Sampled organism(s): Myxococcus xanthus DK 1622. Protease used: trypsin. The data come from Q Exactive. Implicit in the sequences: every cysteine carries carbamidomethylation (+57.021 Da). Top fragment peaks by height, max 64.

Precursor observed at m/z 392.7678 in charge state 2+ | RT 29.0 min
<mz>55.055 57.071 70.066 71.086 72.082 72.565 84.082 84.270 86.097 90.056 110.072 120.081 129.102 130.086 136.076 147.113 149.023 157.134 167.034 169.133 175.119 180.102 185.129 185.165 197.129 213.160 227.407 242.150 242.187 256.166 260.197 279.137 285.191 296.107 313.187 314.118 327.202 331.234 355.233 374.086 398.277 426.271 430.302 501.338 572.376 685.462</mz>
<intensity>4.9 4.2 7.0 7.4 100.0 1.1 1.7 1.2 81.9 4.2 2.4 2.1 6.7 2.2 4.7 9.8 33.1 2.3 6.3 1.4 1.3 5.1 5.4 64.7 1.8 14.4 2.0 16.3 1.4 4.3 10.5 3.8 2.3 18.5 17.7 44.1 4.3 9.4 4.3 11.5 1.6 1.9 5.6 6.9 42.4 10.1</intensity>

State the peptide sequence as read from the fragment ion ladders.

Charge 2+ and m/z 392.7678 put the neutral mass of the precursor at 783.521 Da.

y fragments, read from the C-terminus, starting with one water and one proton (19.018):
y1 147.113: +128.095 = K
y2 260.197: +113.084 = L/I
y3 331.234: +71.037 = A
y4 430.302: +99.068 = V
y5 501.338: +71.036 = A
y6 572.376: +71.038 = A
y7 685.462: +113.086 = L/I
The whole peptide (MH+) lies 99.07 above the last y ion, matching V

The b series is read from the N-terminus and starts from a proton (1.007):
b2 213.160: +212.153 = a mass that would fit L/I + V
b4 355.233: +142.073 = a gap consistent with A + A

VLAAVALK is the matched peptide, and its calculated mass is 783.522 Da. The mass differences alone cannot distinguish L from I.

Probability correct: 0.99
Annotated peaks: y1 147.11, y2 260.20, y3 331.23, y4 430.30, y5 501.34, y6 572.38, y7 685.46, b2 213.16, b4 355.23, y1-H2O 129.10, y1-NH3 130.09, y2-H2O 242.19, a2 185.17, int LA-CO 157.13, int LA 185.13, int AAV 242.15, int LAA 256.17, int AAVA 313.19, V immonium 72.08, K-NH3 immonium 84.08, L/I immonium 86.10